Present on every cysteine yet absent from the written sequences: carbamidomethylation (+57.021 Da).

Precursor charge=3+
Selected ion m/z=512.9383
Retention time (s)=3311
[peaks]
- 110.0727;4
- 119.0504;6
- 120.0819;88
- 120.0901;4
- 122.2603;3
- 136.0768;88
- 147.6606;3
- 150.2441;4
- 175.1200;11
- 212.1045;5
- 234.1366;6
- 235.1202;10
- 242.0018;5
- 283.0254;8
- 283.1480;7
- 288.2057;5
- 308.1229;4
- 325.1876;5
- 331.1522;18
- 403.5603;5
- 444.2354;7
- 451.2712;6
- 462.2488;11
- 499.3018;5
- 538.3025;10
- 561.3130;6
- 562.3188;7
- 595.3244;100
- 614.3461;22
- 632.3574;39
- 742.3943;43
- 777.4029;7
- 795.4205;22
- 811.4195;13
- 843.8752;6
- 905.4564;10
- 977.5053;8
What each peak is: 175.1200: y1, 288.2057: y2, 451.2712: y3, 538.3025: y4, 595.3244: y5, 742.3943: y6, 905.4564: y7, 235.1202: b2, 462.2488: b4, 561.3130: b5, 632.3574: b6, 795.4205: b7, 331.1522: b3-H2O, 444.2354: b4-H2O, 614.3461: b6-H2O, 777.4029: b7-H2O, 212.1045: internal PN, 325.1876: internal PNI, 110.0727: imm(H), 120.0819: imm(F), 136.0768: imm(Y)
Putative peptide: HPNIVAYFGSYLR
Posterior probability: 99%
Lower-ranked matches: none in contention
Monoisotopic mass: 1535.7885 Da | Mass error: +3.0 ppm | Backbone bonds with an ion: 10 of 12 | Protein's organism: Homo sapiens | Measured neutral mass: 1535.793 Da | Residues whose order the peaks leave open: H1-P2, N3-I4

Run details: The specimen is from Homo sapiens. Peptides were generated by digestion with trypsin. The data were collected using HCD fragmentation.